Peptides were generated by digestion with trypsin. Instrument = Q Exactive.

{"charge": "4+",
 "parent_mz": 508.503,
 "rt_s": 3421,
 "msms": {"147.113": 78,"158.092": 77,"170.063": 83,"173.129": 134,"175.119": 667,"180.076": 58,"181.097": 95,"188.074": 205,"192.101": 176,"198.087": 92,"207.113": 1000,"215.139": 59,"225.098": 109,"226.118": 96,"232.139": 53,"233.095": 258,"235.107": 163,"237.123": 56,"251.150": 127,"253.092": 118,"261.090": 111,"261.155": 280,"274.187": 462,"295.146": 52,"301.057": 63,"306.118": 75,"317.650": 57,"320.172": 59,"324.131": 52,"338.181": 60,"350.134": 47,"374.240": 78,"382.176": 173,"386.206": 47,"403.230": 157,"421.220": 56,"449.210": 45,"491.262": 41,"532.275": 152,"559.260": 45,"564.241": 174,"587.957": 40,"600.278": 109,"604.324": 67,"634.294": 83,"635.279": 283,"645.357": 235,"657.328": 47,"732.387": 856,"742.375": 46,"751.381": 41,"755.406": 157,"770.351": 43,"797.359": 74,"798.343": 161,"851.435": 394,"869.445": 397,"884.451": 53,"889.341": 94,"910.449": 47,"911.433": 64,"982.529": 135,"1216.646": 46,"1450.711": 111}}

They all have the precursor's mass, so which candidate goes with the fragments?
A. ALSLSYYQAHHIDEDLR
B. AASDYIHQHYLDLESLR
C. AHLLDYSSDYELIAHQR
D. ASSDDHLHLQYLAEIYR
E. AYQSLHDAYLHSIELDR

Chosen: E (AYQSLHDAYLHSIELDR).

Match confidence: very strong, 99%
Assignments: 175.119 [y1] | 403.230 [y3] | 532.275 [y4] | 645.357 [y5] | 732.387 [y6] | 869.445 [y7] | 982.529 [y8] | 1216.646 [y10] | 235.107 [b2] | 158.092 [y1-17] | 386.206 [y3-17] | 851.435 [y7-18] | 657.328 [y11-18(2+)] | 1450.711 [y12-18] | 797.359 [b7-18] | 798.343 [b7-17] | 207.113 [a2] | 225.098 [int HS] | 251.150 [int LH] | 253.092 [int HD] | 320.172 [int SLH-18] | 324.131 [int HDA] | 338.181 [int SLH] | 350.134 [int DAY]